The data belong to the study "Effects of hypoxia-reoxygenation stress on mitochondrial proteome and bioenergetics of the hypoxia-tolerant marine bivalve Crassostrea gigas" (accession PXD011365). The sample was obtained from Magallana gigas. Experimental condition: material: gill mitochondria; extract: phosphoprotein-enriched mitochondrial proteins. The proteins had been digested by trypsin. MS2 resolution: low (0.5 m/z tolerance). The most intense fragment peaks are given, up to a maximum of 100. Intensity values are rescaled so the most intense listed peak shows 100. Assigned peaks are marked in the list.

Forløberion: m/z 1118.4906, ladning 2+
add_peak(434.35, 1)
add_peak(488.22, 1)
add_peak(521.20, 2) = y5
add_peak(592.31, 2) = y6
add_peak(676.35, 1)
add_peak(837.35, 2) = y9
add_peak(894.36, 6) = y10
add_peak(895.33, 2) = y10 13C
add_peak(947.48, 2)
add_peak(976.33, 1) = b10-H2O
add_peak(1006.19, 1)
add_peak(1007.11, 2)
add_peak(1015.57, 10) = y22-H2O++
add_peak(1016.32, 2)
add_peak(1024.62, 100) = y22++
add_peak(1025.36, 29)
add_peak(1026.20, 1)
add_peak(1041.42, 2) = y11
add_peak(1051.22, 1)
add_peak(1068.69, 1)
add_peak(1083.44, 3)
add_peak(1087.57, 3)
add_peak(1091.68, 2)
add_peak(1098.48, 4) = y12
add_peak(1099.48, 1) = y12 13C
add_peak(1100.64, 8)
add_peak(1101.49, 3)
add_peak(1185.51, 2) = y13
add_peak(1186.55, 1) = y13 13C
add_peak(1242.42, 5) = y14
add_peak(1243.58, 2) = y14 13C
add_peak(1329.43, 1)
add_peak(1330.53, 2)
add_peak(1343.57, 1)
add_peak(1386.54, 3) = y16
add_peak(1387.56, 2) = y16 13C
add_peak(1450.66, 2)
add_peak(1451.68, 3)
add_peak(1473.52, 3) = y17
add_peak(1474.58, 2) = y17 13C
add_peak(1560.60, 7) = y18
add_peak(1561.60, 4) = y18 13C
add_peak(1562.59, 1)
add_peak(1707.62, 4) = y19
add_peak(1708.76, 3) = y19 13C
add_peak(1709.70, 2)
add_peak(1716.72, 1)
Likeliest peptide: TSPGWFSSGSGSGFGGGMASTGTR
Confidence in the match: 99%
Modifications: none
Chemical formula: C94H138N28O34S
Precursor mass error: +0.7 ppm
Matched intensity: 69%
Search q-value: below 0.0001
Measured neutral mass: 2234.967 Da
Order taken from the database: T1-S2, P3-W5, G9-S10, G16-M18, S20-R24